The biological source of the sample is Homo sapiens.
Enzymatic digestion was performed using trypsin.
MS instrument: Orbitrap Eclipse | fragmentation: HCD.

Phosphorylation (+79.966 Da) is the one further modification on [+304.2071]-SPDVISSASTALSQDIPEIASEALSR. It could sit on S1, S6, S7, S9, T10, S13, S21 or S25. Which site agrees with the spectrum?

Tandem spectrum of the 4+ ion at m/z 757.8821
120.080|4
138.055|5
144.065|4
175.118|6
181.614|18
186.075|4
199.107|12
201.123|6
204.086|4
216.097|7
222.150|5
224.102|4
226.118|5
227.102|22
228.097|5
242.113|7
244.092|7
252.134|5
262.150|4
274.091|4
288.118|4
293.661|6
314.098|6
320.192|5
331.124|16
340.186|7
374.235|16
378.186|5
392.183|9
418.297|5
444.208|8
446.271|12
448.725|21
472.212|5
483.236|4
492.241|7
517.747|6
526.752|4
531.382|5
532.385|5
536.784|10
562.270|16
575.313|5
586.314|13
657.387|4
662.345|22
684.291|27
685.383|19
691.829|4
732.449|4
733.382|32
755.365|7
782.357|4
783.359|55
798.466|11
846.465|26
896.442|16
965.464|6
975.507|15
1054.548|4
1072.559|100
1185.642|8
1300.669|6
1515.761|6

S1 is the site: [+304.2071]-S[+79.9663]PDVISSASTALSQDIPEIASEALSR. It is S1, and not S6, that fits b3 at 684.291, b4 at 783.359 and b5 at 896.442. A modification at S1 accounts for b3 at 684.291, b4 at 783.359 and b5 at 896.442, whereas one at S7 does not. Ion(s) b3 at 684.291, b4 at 783.359 and b5 at 896.442: match for S1, no match for S9.

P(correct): 99%
Peak labels: 1072.559 = y10, 783.359 = b4, 733.382 = y7, 684.291 = b3, 846.465 = y8, 662.345 = y6, 227.102 = internal PE, 685.383 = b4-98, 896.442 = b5, 331.124 = internal SQD, 975.507 = y9, 586.314 = b3-98, 199.107 = internal PE-28, 446.271 = y4, 798.466 = b5-98, 536.784 = y10^2, 444.208 = internal LSQD, 1185.642 = y11, 340.186 = internal IPE, 244.092 = internal QD, 216.097 = internal SQ, 755.365 = a4, 175.118 = y1, 201.123 = internal IS, 1300.669 = y12, 965.464 = b6-18, 1515.761 = y14, 472.212 = b1, 575.313 = y5, 1054.548 = y10-18, 262.150 = y2, 288.118 = internal ASE